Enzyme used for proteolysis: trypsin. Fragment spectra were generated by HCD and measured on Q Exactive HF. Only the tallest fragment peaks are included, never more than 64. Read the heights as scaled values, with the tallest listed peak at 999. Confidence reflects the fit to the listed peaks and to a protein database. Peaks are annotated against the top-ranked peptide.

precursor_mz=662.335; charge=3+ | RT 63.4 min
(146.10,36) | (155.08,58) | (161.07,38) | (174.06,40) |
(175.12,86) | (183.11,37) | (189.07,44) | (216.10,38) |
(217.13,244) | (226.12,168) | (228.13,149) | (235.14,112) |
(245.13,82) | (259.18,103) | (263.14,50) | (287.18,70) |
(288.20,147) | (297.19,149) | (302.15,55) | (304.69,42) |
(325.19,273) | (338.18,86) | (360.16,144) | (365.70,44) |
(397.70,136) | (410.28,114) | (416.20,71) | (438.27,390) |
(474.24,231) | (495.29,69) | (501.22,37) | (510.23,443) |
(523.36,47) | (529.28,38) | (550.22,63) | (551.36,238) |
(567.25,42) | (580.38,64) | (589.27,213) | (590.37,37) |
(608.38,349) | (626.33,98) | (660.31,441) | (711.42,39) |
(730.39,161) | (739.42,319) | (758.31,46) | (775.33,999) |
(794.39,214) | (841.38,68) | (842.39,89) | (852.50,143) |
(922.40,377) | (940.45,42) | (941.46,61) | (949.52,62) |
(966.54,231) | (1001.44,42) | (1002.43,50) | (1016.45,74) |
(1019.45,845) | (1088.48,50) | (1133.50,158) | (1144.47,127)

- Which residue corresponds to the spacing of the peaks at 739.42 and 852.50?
  The residue matching the gap of 113.08 is leucine or isoleucine (L/I), residue mass 113.08.

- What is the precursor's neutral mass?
  First m/z − 1.00728, then × 3: 1983.983 Da.

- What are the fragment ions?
  y1 +R 175.12, y4 +NNA 474.24, y5 +D 589.27, y6 +A 660.31, y7 +D 775.33, y8 +F 922.40, y9 +P 1019.45, y9++ 510.23, y10 +N 1133.50, y10++ 567.25, b2 +PG 155.08, b3 +A 226.12, b4 +V 325.19, b5 +L 438.27, b6 +I 551.36, b7 +G 608.38, b8 +M 739.42, b9 +L 852.50, b10 +N 966.54, y7-NH3 758.31, y9-H2O 1001.44, y9-NH3 1002.43, y9-H2O++ 501.22, b7-H2O 590.37, b10-NH3 949.52, a4 297.19, a5 410.28, a6 523.36, a7 580.38, a8 711.42, internal-GM-CO 161.07, internal-GM 189.07, internal-PF-CO 217.13, internal-LN 228.13, internal-PF 245.13, internal-IGM 302.15, internal-PFD 360.16, internal-GMLN 416.20

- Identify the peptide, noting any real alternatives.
  * PGAVLIGMLNPFDADNNAR	very strong

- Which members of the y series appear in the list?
  y1, y4, y5, y6, y7, y8, y9 and y10.

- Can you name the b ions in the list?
  b2, b3, b4, b5, b6, b7, b8, b9 and b10.

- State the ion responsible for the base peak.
  m/z 775.33 is assigned as y7, that is, the last 7 residues (DADNNAR), charge 1+.